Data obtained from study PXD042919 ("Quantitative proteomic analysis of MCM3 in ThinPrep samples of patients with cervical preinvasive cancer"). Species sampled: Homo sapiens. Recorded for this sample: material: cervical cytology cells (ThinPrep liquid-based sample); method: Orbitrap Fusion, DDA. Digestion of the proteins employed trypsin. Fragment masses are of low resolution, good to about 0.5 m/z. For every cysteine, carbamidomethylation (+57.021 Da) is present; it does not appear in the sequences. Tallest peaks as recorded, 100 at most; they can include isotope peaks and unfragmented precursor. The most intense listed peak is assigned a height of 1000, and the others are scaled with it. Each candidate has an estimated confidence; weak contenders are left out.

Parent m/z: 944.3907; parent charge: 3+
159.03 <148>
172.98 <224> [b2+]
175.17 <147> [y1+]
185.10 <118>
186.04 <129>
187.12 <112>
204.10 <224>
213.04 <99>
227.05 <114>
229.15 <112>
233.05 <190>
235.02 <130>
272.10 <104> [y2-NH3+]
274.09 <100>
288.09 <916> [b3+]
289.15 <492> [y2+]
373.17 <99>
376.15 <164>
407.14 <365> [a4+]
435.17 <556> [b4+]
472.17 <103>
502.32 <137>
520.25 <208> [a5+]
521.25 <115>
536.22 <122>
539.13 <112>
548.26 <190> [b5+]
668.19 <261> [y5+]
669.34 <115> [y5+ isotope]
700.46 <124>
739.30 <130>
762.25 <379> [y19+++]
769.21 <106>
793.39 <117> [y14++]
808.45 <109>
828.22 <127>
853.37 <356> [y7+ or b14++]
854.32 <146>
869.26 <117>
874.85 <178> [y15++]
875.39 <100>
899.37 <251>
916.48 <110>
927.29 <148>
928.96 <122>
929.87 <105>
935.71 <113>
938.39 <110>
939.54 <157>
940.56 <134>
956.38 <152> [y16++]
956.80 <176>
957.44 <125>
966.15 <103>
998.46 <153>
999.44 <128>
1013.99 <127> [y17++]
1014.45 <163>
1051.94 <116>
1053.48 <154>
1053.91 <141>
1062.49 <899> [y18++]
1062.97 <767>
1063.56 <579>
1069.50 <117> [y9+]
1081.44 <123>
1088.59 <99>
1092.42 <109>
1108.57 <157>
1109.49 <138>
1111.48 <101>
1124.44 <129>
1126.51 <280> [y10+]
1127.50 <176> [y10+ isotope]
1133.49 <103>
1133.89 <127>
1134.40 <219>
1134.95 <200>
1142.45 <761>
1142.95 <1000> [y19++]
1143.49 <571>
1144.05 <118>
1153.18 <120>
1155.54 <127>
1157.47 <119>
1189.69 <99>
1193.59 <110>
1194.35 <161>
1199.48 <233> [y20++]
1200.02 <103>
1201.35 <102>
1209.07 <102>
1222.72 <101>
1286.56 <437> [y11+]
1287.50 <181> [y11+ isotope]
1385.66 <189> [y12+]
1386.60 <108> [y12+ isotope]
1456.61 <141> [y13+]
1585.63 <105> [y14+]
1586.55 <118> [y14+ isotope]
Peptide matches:
1) DGDFICPDYYEAVCGTDGKTYDNR	99%
Mass error: +0.6 ppm
Bonds covered: 17 of 23
Source protein: Serine protease inhibitor Kazal-type 5 (SPINK5, Q9NQ38)
Location: 106-129
Protein's organism: Homo sapiens
Precursor neutral mass: 2830.150 Da